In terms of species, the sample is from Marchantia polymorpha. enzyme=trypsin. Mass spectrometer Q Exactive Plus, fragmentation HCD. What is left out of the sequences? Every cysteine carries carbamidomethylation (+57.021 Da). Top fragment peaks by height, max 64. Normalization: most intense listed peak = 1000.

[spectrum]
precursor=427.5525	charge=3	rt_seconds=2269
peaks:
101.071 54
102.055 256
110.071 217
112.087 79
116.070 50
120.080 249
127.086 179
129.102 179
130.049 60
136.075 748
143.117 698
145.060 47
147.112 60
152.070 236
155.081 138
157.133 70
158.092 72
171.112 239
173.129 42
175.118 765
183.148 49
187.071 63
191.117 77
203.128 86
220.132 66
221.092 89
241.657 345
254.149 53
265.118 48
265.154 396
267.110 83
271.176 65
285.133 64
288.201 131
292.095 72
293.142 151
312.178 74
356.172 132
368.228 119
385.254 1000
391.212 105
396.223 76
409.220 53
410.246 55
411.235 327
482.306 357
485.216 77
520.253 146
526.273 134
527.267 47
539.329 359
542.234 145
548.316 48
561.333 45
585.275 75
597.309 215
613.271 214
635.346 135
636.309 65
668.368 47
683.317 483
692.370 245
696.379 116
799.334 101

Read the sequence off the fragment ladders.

The neutral mass of the precursor (m/z 427.5525, 3+) is 1279.636 Da.

y series, C-terminal end first, starting from the mass of water plus a proton (19.018):
y1 175.118: +156.100 = R
y2 288.201: +113.083 = L/I
y3 385.254: +97.053 = P
y4 482.306: +97.052 = P
y5 539.329: +57.023 = G
y6 668.368: +129.039 = E
End of the y ladder to MH+: 612.27 = a gap, not read here

b ladder from the N-terminus, baseline proton = 1.007:
b ion 356.172: +355.165 = a gap, not read here
b ion 485.216: +129.044 = E
b ion 542.234: +57.018 = G
b ion 613.271: +71.037 = A
b ion 799.334: +186.063 = a gap that could be W, or A + D, or E + G

Result: [355.165]EGAEGPPLR, incomplete where a mass is shown. Mass does not tell L from I, so L stands for either.

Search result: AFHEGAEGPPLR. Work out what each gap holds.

355.165 = AFH (calculated 355.164)
Its calculated mass is 1279.631 Da, and the precursor gives 1279.636.

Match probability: 99%
Peaks accounted for:
ion	m/z
y3	385.254
y1	175.118
y5	539.329
y4	482.306
y4(2+)	241.657
Imm-E	102.055
Imm-F	120.080
Imm-H	110.071
b6	613.271
b5	542.234
b3	356.172
y2	288.201
y3-NH3	368.228
b8	799.334
Imm-R-NH3	112.087
b4	485.216
a2	191.117
a6	585.275
y1-NH3	158.092
y2-NH3	271.176
y6	668.368